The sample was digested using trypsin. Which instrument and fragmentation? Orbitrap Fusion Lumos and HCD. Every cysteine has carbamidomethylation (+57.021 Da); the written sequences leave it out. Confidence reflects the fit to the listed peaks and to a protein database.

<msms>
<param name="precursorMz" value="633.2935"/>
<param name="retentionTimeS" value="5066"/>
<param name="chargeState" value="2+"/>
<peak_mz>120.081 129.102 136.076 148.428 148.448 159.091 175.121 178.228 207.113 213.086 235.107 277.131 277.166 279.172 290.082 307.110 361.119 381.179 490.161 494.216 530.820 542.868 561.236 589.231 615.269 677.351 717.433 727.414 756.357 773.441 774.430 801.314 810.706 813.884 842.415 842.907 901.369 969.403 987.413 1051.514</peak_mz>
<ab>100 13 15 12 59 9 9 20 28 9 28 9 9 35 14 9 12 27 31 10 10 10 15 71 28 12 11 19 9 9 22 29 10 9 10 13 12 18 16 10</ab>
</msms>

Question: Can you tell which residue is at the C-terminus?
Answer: Leucine or isoleucine (L/I).

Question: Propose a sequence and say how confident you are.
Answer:
- CEAEVPDVSFL (prob. 0.99)

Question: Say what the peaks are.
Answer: F immonium (120.081) | SF-CO internal (207.113) | PD internal (213.086) | SF internal (235.107) | y2 (279.172) | b2 (290.082) | b3 (361.119) | b4 (490.161) | a5 (561.236) | b5 (589.231) | y6 (677.351) | b7 (801.314) | b9-H2O (969.403) | b9 (987.413)

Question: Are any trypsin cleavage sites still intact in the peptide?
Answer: Count: 0.

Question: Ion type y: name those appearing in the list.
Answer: y2 and y6.